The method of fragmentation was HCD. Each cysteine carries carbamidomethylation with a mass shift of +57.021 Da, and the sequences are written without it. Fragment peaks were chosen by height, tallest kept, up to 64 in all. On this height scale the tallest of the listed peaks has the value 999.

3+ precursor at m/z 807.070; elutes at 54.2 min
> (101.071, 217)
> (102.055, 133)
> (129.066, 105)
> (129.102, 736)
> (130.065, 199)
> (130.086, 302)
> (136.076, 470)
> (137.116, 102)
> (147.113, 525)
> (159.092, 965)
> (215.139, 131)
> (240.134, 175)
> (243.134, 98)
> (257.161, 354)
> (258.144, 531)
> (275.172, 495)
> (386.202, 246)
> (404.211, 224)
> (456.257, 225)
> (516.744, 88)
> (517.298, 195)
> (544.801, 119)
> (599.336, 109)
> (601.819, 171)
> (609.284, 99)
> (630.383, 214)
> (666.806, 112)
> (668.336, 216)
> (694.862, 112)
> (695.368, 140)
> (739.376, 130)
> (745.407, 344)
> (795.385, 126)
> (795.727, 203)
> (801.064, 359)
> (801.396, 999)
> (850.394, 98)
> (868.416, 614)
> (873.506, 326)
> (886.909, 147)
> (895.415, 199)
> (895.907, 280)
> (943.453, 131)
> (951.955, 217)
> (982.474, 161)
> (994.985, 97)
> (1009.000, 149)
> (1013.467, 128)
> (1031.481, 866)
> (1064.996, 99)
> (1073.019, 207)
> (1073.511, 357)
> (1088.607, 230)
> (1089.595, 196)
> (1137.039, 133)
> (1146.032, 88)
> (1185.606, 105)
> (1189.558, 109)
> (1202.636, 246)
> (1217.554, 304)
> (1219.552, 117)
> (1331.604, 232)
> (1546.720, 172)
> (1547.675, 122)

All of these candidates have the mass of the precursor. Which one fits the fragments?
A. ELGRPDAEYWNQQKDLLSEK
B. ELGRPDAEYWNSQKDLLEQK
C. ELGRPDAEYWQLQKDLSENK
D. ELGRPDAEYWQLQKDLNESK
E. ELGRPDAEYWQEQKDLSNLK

ELGRPDAEYWNSQKDLLEQK (B). A count of matched b and y ions gives 17 for A, 25 for B, 14 for C, 14 for D and 14 for E.

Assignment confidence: secure
Fragment matches:
101.071  imm. Q
102.055  a1
129.102  y1-H2O
130.086  y1-NH3
136.076  imm. Y
147.113  y1
159.092  imm. W
215.139  a2
243.134  b2
257.161  y2-H2O
258.144  y2-NH3
275.172  y2
386.202  y3-H2O
404.211  y3
456.257  b4
517.298  y4
544.801  y9++
601.819  y10++
609.284  b10++
630.383  y5
668.336  b6
694.862  y11++
695.368  y11++ isotope
739.376  b7
745.407  y6
801.064  p-H2O+++
801.396  p-NH3+++
868.416  b8
873.506  y7
895.415  b15++
951.955  b16++
982.474  y16++
1013.467  b9-H2O
1031.481  b9
1073.019  b18++
1073.511  b18++ isotope
1137.039  b19++
1185.606  y10-NH3
1189.558  a10
1202.636  y10
1217.554  b10
1331.604  b11